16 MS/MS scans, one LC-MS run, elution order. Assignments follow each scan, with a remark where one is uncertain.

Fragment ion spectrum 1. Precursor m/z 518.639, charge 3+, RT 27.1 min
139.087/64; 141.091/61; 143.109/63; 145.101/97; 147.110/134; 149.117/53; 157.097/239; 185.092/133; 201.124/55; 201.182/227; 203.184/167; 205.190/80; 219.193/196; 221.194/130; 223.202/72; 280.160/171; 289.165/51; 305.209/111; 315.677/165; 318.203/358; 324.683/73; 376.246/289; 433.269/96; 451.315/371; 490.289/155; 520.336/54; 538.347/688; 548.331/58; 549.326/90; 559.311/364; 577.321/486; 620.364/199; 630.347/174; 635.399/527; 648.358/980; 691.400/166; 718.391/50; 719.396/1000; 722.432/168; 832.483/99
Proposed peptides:
#1 (+304.21)-ADLDISAP(+15.99)K(+304.21) (40%)
Peak annotations: 305.209 is whole tag, 318.203 is y3++, 376.246 is b1, 451.315 is y1, 635.399 is y3, 722.432 is y4

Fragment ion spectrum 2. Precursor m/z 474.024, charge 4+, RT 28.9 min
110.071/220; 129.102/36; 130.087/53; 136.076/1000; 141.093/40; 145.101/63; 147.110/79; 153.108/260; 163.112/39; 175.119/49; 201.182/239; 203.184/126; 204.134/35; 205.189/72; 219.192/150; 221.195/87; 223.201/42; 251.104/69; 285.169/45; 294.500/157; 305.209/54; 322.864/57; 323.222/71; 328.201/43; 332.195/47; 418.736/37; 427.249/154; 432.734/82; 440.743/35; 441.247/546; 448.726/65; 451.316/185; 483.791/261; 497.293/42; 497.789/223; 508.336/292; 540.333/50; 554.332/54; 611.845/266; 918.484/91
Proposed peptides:
#1 (+304.21)-H(+57.02)RPELIDYGK(+304.21) (70%)
#2 (+304.21)-HRPE(+57.02)LIDYGK(+304.21) (5%)
Positional isomers that this scan does not fully resolve.
Peak annotations under the best match: 110.071 is imm(H), 136.076 is imm(Y), 294.500 is b4+++, 328.201 is b2++, 332.195 is b5+++, 432.734 is b4-NH3++, 441.247 is b4++, 451.316 is y1, 497.789 is b5++, 508.336 is y2, 554.332 is b6++, 611.845 is b7++

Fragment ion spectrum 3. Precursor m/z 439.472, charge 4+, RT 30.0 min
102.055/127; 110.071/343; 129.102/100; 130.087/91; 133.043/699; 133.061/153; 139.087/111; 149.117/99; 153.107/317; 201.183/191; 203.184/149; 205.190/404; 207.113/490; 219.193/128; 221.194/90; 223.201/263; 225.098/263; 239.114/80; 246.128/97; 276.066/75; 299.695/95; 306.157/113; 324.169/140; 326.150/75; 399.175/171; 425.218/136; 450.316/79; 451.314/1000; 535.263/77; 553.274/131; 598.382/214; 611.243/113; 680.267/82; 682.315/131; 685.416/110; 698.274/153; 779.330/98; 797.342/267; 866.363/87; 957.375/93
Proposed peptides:
#1 VSHTQEDC(+57.02)LSFK(+304.21) (99%)
Theoretical neutral mass: 1753.8612 Da | Intensity explained: 57% | Backbone bonds with an ion: 9 of 11 | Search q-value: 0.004
Peak annotations: 102.055 is imm(E), 110.071 is imm(H), 133.043 is imm(C(cam)), 225.098 is internal SH, 239.114 is internal HT, 276.066 is internal DC(+57.02), 299.695 is y2++, 306.157 is b3-H2O, 324.169 is b3, 399.175 is b7++, 425.218 is b4, 451.314 is y1, 535.263 is b5-H2O, 553.274 is b5, 598.382 is y2, 682.315 is b6, 685.416 is y3, 779.330 is b7-H2O, 797.342 is b7, 957.375 is b8

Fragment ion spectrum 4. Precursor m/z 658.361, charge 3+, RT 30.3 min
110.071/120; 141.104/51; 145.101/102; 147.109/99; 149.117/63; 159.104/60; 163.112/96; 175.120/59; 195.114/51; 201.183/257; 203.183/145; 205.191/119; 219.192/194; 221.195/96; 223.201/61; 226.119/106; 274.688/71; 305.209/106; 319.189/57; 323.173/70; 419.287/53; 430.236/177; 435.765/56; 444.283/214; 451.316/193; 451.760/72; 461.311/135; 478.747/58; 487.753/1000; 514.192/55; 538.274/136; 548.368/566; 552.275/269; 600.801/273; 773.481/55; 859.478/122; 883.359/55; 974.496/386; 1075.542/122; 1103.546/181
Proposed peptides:
#1 (+304.21)-RPWDDEPPQPK(+304.21) (99%)
Theoretical neutral mass: 1972.0628 Da | Intensity explained: 66% | Backbone bonds with an ion: 7 of 10 | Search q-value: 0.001
Peak annotations: 195.114 is internal PP, 226.119 is internal PQ, 274.688 is y2++, 305.209 is whole tag, 323.173 is internal PPQ, 430.236 is b4++, 435.765 is y5++, 451.316 is y1, 461.311 is b1, 478.747 is b5-H2O++, 487.753 is b5++, 514.192 is internal PWDD, 548.368 is y2, 552.275 is b6++, 600.801 is b7++, 773.481 is y4, 859.478 is b4, 974.496 is b5, 1075.542 is a6, 1103.546 is b6

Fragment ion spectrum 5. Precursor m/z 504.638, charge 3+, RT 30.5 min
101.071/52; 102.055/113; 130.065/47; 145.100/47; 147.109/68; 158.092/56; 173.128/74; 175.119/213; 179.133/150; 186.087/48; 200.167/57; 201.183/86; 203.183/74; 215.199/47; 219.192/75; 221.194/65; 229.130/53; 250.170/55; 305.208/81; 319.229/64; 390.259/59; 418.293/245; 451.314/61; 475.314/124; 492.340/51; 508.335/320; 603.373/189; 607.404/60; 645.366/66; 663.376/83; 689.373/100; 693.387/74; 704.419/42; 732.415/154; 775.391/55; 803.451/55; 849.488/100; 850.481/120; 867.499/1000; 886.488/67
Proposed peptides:
#1 (+304.21)-LGQEATVGK(+304.21) picked at isotope +1 (99%)
Theoretical neutral mass: 1509.8976 Da | Intensity explained: 34% | Backbone bonds with an ion: 8 of 8 | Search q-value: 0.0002
Peak annotations: 101.071 is imm(Q), 102.055 is imm(E), 305.208 is whole tag, 418.293 is b1, 451.314 is y1, 475.314 is b2, 508.335 is y2, 603.373 is b3, 607.404 is y3, 704.419 is a4, 732.415 is b4, 803.451 is b5, 886.488 is b6-H2O

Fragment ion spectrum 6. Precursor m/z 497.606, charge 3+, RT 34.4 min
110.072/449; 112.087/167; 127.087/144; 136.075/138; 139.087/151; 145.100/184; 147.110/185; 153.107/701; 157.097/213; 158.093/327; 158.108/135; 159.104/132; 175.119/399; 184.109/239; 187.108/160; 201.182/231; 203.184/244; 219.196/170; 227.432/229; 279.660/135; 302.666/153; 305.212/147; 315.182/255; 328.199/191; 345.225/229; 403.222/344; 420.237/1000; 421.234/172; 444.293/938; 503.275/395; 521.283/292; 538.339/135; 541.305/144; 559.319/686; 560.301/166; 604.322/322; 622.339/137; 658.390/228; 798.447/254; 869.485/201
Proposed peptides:
#1 (+304.21)-DTTAS(-18.01)AVDVGLR (85%)
Theoretical neutral mass: 1489.8043 Da | Intensity explained: 56% | Backbone bonds with an ion: 9 of 11 | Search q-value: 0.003
Peak annotations: 112.087 is imm(R-NH3), 157.097 is internal VG, 158.093 is y1-NH3, 175.119 is y1, 305.212 is whole tag, 328.199 is y3-NH3, 345.225 is y3, 420.237 is b1, 444.293 is y4, 503.275 is b2-H2O, 521.283 is b2, 541.305 is y5-H2O, 559.319 is y5, 604.322 is b3-H2O, 622.339 is b3, 658.390 is y6, 798.447 is y8, 869.485 is y9

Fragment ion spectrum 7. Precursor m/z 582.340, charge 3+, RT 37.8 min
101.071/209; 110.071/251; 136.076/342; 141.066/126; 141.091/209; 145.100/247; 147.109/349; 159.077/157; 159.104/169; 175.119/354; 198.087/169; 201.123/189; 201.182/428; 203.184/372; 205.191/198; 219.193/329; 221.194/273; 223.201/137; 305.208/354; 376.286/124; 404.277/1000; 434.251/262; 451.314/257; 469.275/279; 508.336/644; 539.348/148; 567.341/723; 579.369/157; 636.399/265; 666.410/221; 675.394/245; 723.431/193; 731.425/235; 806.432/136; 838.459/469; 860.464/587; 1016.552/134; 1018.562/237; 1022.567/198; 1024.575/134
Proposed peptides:
#1 (+304.21)-VYVGN(+0.98)LGTGAGK(+304.21) (99%)
Theoretical neutral mass: 1743.9981 Da | Intensity explained: 44% | Backbone bonds with an ion: 9 of 11 | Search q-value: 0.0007
Peak annotations: 136.076 is imm(Y), 141.066 is internal GT-H2O, 159.077 is internal GT, 376.286 is a1, 404.277 is b1, 451.314 is y1, 508.336 is y2, 539.348 is a2, 567.341 is b2, 579.369 is y3, 636.399 is y4, 666.410 is b3, 723.431 is b4, 838.459 is b5, 1022.567 is y8

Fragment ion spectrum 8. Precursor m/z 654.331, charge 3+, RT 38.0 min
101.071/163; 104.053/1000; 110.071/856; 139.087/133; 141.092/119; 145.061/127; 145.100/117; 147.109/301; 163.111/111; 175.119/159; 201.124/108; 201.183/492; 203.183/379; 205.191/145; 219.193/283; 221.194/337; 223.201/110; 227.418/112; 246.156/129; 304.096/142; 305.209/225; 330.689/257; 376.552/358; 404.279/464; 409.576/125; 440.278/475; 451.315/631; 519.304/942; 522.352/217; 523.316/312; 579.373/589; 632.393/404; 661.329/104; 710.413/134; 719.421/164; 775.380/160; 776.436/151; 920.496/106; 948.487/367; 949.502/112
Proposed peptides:
#1 (+304.21)-VDISGN(+0.98)GMGDMGAK(+304.21) (95%)
Theoretical neutral mass: 1959.9855 Da | Intensity explained: 50% | Backbone bonds with an ion: 10 of 13 | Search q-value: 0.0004
Peak annotations: 104.053 is imm(M), 145.061 is internal SG, 201.124 is internal IS, 304.096 is internal N(+0.98)GM, 305.209 is whole tag, 404.279 is b1, 451.315 is y1, 519.304 is b2, 522.352 is y2, 579.373 is y3, 632.393 is b3, 710.413 is y4, 719.421 is b4, 776.436 is b5, 920.496 is a7, 948.487 is b7

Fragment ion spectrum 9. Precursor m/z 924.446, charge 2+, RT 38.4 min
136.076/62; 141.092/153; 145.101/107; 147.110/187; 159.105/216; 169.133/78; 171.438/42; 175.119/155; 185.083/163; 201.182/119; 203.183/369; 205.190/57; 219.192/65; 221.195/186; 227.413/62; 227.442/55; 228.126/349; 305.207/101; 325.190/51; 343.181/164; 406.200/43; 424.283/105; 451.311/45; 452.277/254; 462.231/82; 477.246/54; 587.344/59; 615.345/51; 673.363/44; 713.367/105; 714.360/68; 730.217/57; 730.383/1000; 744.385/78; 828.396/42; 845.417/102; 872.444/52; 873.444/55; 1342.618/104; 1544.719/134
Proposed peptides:
#1 (+304.21)-FYEQMN(+0.98)GPVAGSSR (90%)
Theoretical neutral mass: 1846.8827 Da | Intensity explained: 40% | Backbone bonds with an ion: 10 of 13
Peak annotations: 136.076 is imm(Y), 175.119 is y1, 406.200 is y4, 424.283 is a1, 452.277 is b1, 477.246 is y5, 587.344 is a2, 615.345 is b2, 673.363 is y7, 730.383 is y8, 744.385 is b3, 845.417 is y9, 872.444 is b4, 873.444 is b4 isotope

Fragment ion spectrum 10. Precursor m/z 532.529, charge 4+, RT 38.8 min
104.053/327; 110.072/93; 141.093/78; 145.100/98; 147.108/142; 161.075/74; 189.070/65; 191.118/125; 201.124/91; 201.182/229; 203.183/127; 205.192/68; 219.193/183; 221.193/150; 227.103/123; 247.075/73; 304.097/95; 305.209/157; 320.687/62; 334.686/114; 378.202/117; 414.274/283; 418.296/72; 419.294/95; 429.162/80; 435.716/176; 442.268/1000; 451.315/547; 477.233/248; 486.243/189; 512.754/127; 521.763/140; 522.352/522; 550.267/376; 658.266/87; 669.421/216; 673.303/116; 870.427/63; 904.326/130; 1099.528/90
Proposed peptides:
#1 (+304.21)-HPESN(+0.98)TAGMDIFAK(+304.21) (99%)
Theoretical neutral mass: 2126.0928 Da | Intensity explained: 76% | Backbone bonds with an ion: 11 of 13 | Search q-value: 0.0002
Peak annotations: 104.053 is imm(M), 110.072 is imm(H), 161.075 is internal GM-CO, 189.070 is internal GM, 227.103 is internal PE, 247.075 is internal MD, 304.097 is internal GMD, 305.209 is whole tag, 334.686 is b3++, 378.202 is b4++, 414.274 is a1, 429.162 is internal PESN(+0.98), 435.716 is b5++, 442.268 is b1, 451.315 is y1, 477.233 is b6-H2O++, 486.243 is b6++, 512.754 is b7-H2O++, 521.763 is b7++, 522.352 is y2, 550.267 is b8++, 669.421 is y3, 673.303 is b10++, 870.427 is b5, 1099.528 is b8

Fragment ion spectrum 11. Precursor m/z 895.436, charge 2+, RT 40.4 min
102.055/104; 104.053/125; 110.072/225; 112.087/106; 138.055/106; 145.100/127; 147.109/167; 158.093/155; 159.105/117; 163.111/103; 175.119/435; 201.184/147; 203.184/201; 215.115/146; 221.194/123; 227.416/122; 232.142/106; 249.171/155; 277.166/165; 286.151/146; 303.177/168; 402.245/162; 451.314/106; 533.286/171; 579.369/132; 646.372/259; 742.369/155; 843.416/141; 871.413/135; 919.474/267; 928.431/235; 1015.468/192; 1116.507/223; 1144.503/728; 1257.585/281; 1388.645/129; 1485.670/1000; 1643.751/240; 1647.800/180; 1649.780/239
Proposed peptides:
#1 (+304.21)-Q(-17.03)YYEGSEIMVAGR (70%)
Peak annotations: 102.055 is imm(E), 104.053 is imm(M), 112.087 is imm(R-NH3), 158.093 is y1-NH3, 175.119 is y1, 215.115 is y2-NH3, 232.142 is y2, 286.151 is y3-NH3, 303.177 is y3, 402.245 is y4, 533.286 is y5, 646.372 is y6, 742.369 is b3, 843.416 is a4, 871.413 is b4, 919.474 is y9, 928.431 is b5, 1015.468 is b6, 1116.507 is a7, 1144.503 is b7, 1257.585 is b8, 1388.645 is b9

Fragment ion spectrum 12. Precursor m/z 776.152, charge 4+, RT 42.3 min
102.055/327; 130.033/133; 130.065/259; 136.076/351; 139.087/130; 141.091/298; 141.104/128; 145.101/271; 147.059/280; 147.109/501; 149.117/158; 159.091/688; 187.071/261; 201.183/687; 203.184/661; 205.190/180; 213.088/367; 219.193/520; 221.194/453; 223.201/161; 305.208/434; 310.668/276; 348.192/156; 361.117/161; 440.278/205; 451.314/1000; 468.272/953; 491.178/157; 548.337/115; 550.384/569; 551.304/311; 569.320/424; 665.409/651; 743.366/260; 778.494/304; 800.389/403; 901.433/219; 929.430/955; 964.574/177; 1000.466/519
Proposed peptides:
#1 (+304.21)-YTC(+71.04)GEAPDYDK(+304.21)SQWLDVK(+304.21) (90%)
Theoretical neutral mass: 3100.5944 Da | Intensity explained: 62% | Backbone bonds with an ion: 11 of 17 | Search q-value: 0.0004
Peak annotations: 102.055 is imm(E), 136.076 is imm(Y), 159.091 is imm(W), 187.071 is internal GE, 213.088 is internal PD, 305.208 is whole tag, 361.117 is internal C(+71.04)GE, 440.278 is a1, 451.314 is y1, 468.272 is b1, 491.178 is internal PDYD, 550.384 is y2, 569.320 is b2, 665.409 is y3, 743.366 is b3, 778.494 is y4, 800.389 is b4, 901.433 is a5, 929.430 is b5, 964.574 is y5, 1000.466 is b6

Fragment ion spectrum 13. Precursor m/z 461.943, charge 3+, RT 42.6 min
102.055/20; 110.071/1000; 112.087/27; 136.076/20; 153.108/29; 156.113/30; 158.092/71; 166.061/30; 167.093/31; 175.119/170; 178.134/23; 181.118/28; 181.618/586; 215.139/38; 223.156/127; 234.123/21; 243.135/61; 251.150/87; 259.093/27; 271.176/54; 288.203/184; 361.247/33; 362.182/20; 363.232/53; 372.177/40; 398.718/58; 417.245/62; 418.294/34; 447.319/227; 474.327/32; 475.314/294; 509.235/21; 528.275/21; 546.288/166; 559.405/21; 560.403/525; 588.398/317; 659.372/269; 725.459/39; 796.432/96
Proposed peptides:
#1 (+304.21)-GIIHLIEER (70%)
Peak annotations: 102.055 is imm(E), 110.071 is imm(H), 112.087 is imm(R-NH3), 158.092 is y1-NH3, 175.119 is y1, 215.139 is internal IE-CO, 223.156 is internal IH-CO, 243.135 is internal IE, 251.150 is internal IH, 259.093 is internal EE, 363.232 is b4++, 372.177 is internal IEE, 398.718 is y6++, 447.319 is a2, 475.314 is b2, 528.275 is y4-H2O, 546.288 is y4, 560.403 is a3, 588.398 is b3, 659.372 is y5, 725.459 is b4, 796.432 is y6

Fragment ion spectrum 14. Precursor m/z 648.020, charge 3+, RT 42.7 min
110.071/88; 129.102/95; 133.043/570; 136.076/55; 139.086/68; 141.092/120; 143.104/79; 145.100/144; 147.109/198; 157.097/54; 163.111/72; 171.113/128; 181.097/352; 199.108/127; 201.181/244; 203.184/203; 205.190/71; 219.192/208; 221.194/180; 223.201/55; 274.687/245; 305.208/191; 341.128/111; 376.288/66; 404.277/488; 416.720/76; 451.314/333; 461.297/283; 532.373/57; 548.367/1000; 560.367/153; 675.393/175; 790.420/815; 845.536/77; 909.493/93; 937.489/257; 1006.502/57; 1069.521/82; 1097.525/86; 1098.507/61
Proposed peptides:
#1 (+304.21)-VGVN(+0.98)DFC(+57.02)PTVPK(+304.21) (99%)
Theoretical neutral mass: 1941.0491 Da | Intensity explained: 73% | Backbone bonds with an ion: 9 of 11 | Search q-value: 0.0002
Peak annotations: 129.102 is internal GV-CO, 133.043 is imm(C(cam)), 157.097 is internal GV, 171.113 is internal PT-CO, 181.097 is internal PT-H2O, 199.108 is internal PT, 274.687 is y2++, 305.208 is whole tag, 376.288 is a1, 404.277 is b1, 451.314 is y1, 461.297 is b2, 532.373 is a3, 548.367 is y2, 560.367 is b3, 675.393 is b4, 790.420 is b5, 845.536 is y5, 909.493 is a6, 937.489 is b6, 1069.521 is a7, 1097.525 is b7

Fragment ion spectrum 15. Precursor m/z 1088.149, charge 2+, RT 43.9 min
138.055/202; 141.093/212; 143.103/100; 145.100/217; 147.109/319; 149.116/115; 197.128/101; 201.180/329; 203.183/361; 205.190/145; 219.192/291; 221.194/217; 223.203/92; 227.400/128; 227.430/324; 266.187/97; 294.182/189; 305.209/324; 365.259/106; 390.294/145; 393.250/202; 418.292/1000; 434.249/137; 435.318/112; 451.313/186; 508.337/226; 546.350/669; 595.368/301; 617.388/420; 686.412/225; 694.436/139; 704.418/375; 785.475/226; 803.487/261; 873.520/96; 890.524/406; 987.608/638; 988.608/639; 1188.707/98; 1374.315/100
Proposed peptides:
#1 (+304.21)-LQASVSPVTPPVVSGK(+304.21) picked at isotope +1 (99%)
Theoretical neutral mass: 2173.2932 Da | Intensity explained: 65% | Backbone bonds with an ion: 11 of 15 | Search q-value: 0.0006
Peak annotations: 197.128 is internal PV, 294.182 is internal PPV, 305.209 is whole tag, 390.294 is a1, 393.250 is internal PPVV, 418.292 is b1, 451.313 is y1, 508.337 is y2, 546.350 is b2, 595.368 is y3, 617.388 is b3, 686.412 is y11++, 694.436 is y4, 704.418 is b4, 785.475 is b5-H2O, 803.487 is b5, 873.520 is y6-NH3, 890.524 is b6, 987.608 is y7, 988.608 is y7 isotope

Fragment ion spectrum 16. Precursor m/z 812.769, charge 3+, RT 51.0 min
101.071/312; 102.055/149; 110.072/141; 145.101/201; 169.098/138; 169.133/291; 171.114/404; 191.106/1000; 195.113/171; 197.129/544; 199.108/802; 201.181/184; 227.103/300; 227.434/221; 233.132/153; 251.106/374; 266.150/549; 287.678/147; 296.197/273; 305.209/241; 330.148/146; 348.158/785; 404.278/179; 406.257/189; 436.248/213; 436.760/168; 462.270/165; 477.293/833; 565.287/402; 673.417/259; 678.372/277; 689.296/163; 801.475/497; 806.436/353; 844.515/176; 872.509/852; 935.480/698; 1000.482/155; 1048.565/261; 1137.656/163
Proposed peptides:
#1 (+304.21)-TAPVQAPPAPVVVTETPEPTM (90%)
Theoretical neutral mass: 2435.2925 Da | Intensity explained: 44% | Backbone bonds with an ion: 8 of 20 | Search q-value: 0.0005
Peak annotations: 101.071 is imm(Q), 102.055 is imm(E), 251.106 is y2, 266.150 is internal APP, 296.197 is internal PVV, 305.209 is whole tag, 330.148 is y3-H2O, 348.158 is y3, 406.257 is b1, 462.270 is internal PPAPV, 477.293 is b2, 673.417 is b4, 801.475 is b5, 844.515 is a6, 872.509 is b6, 1137.656 is b9

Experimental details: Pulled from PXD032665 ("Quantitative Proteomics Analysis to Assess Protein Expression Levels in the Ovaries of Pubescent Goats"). The sample material stems from Capra hircus. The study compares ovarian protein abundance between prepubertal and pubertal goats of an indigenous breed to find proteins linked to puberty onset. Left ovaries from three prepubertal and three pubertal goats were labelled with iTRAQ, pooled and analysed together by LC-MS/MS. Ovarian proteins extracted, trypsin digested, iTRAQ labelled and pooled; Easy-nLC 1200 C18 nano-LC (60 min gradient) coupled to Orbitrap Exploris 480, nano-ESI positive, data-dependent acquisition with HCD. Recorded for this sample: strain: Anhui white goat; material: ovary; itraq mix: prepubertal and pubertal ovaries. The digesting enzyme was trypsin.